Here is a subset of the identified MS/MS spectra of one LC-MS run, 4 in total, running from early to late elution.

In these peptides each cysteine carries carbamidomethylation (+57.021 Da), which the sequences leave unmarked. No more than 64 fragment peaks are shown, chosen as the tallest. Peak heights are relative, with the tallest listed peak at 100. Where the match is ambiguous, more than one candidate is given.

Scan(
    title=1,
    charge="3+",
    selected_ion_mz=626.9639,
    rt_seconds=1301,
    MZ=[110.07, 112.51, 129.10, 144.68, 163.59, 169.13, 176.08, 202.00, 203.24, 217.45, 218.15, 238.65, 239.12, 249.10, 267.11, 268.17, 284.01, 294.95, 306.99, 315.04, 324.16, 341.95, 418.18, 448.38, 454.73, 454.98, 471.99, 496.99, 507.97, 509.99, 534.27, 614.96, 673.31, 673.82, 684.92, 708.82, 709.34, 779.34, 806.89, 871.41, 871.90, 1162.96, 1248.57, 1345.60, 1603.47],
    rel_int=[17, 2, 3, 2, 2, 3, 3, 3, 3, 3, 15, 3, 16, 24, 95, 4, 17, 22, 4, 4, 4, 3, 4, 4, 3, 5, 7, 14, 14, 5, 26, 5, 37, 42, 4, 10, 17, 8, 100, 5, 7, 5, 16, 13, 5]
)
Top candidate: HEPVAPPEDKESESEAK 0.90
Chemical formula: C79H123N21O32
Marked peaks: {"y15++": 806.89, "b2+": 267.11, "y12++ isotope": 673.82, "y12++": 673.31, "b5+": 534.27, "b2-H2O+": 249.10, "imm. H": 110.07, "a2+": 239.12, "y11+": 1248.57, "y2+": 218.15, "y12+": 1345.60, "y13++": 708.82, "y7+": 779.34, "y16++": 871.41, "int. PVA": 268.17, "int. PPE": 324.16, "y1-H2O+": 129.10}

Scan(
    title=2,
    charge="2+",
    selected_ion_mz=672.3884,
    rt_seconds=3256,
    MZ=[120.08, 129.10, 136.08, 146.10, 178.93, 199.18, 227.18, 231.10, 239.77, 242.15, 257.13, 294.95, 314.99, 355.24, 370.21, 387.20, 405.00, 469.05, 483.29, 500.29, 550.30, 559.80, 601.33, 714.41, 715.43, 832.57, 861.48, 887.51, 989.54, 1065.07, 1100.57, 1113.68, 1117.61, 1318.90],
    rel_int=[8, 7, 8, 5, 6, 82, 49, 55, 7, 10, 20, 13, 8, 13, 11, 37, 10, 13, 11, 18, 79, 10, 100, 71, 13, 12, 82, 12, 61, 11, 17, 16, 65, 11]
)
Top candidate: LIQQFLTLRPD 0.99
Chemical formula: C62H102N16O17
Marked peaks: {"y5+": 601.33, "a2+": 199.18, "y7+": 861.48, "y9-H2O++": 550.30, "y6+": 714.41, "y9+": 1117.61, "y8+": 989.54, "y2+": 231.10, "b2+": 227.18, "y3+": 387.20, "int. QQ": 257.13, "y4+": 500.29, "y9-NH3+": 1100.57, "b9+": 1113.68, "b3+": 355.24, "b4+": 483.29, "int. IQQ": 370.21, "int. IQ": 242.15, "imm. F": 120.08}

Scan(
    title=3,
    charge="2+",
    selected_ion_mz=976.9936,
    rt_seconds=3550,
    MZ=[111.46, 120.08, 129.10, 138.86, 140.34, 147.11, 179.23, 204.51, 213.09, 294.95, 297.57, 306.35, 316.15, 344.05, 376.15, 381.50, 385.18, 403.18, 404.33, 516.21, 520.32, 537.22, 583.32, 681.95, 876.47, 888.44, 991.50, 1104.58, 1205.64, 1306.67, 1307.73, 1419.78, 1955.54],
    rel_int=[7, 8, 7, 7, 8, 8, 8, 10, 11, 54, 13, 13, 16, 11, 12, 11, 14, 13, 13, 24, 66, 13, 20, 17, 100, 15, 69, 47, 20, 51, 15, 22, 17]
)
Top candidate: SVESMITTLDPGMAPYIK 0.99
Chemical formula: C86H141N19O28S2
Marked peaks: {"y8+": 876.47, "y9+": 991.50, "y4+": 520.32, "y12+": 1306.67, "y10+": 1104.58, "b5-H2O+": 516.21, "y13+": 1419.78, "y11+": 1205.64, "b3+": 316.15, "b4-H2O+": 385.18, "b4+": 403.18, "int. DP": 213.09, "y1+": 147.11, "y1-H2O+": 129.10}

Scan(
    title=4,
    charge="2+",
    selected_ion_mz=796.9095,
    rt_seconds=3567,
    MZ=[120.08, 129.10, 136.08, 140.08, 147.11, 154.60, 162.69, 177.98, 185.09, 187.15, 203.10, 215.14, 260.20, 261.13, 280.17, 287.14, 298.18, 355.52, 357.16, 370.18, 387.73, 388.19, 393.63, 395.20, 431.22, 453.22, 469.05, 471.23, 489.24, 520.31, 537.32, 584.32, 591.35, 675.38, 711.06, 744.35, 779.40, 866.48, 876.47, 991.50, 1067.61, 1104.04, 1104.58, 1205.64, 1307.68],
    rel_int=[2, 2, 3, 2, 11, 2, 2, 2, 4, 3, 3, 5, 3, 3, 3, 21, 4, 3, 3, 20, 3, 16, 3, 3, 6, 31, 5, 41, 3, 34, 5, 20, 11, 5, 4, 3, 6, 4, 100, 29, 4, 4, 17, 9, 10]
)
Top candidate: [Acetyl]-MITTLDPGMAPYIK 0.99
Chemical formula: C72H117N15O21S2
Marked peaks: {"y8+": 876.47, "b4-H2O+": 471.23, "y4+": 520.31, "y9+": 991.50, "b2+": 287.14, "b3-H2O+": 370.18, "b5-H2O+": 584.32, "y10+": 1104.58, "b3+": 388.19, "y5+": 591.35, "y1+": 147.11, "y11+": 1205.64, "int. TTLD": 431.22, "int. IT": 215.14, "int. TT-H2O": 185.09, "b4+": 489.24, "int. IT-CO": 187.15, "y2+": 260.20, "int. PGMA": 357.16, "int. PY": 261.13, "int. TT": 203.10, "imm. Y": 136.08, "y1-H2O+": 129.10}

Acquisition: Species of origin: Homo sapiens. Ion dissociation was performed by HCD.